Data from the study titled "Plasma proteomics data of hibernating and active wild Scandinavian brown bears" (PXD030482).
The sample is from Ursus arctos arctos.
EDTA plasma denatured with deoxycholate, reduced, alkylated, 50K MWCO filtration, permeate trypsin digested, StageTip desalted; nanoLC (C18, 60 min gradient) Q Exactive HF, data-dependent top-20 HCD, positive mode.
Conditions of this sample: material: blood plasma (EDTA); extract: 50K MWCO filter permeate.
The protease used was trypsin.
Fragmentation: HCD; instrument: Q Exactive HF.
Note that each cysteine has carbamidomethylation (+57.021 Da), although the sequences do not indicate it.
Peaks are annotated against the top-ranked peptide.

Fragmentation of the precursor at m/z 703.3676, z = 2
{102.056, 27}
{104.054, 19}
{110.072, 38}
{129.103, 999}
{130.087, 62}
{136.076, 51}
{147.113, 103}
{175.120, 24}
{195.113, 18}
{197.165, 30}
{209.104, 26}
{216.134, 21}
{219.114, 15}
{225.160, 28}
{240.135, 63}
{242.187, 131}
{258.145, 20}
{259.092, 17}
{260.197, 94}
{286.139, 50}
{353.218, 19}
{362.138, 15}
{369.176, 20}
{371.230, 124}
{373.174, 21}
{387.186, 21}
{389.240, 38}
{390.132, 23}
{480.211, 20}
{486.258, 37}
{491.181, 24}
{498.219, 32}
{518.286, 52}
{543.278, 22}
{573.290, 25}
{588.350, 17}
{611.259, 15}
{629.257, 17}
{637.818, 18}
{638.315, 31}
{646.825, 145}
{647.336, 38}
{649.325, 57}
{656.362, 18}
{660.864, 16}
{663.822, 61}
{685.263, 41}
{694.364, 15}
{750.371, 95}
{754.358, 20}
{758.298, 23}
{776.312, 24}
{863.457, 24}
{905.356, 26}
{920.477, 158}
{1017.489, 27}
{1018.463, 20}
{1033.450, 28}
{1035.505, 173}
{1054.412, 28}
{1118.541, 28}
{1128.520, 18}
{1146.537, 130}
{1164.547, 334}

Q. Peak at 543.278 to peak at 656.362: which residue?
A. With a residue mass of 113.084, leucine or isoleucine (L/I) matches the gap of 113.084.

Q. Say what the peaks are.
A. {"y1+": 147.11, "y2+": 260.20, "y3+": 389.24, "y4+": 518.29, "y5+": 649.33, "y6+": 750.37, "y7+": 863.46, "y8+": 920.48, "y9+": 1035.51, "y10+": 1164.55, "y11++": 646.83, "b2+": 242.19, "b3+": 371.23, "b4+": 486.26, "b5+": 543.28, "b6+": 656.36, "b9+": 1017.49, "b10+": 1146.54, "y1-H2O+": 129.10, "y1-NH3+": 130.09, "y11-H2O++": 637.82, "y11-NH3++": 638.32, "b2-NH3+": 225.16, "b3-H2O+": 353.22, "b10-H2O+": 1128.52, "a10+": 1118.54, "precursor-H2O++": 694.36, "internal-KE-H2O": 240.14, "internal-KE": 258.15, "internal-EE": 259.09, "internal-N[Deamidated]GL": 286.14, "internal-TME": 362.14, "internal-KEN[Deamidated]": 373.17, "internal-N[Deamidated]GLT": 387.19, "internal-MEE": 390.13, "internal-TMEE": 491.18, "imm E": 102.06, "imm M": 104.05}

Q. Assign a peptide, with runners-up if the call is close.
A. LKEN[Deamidated]GLTMEELK (secure, 99%)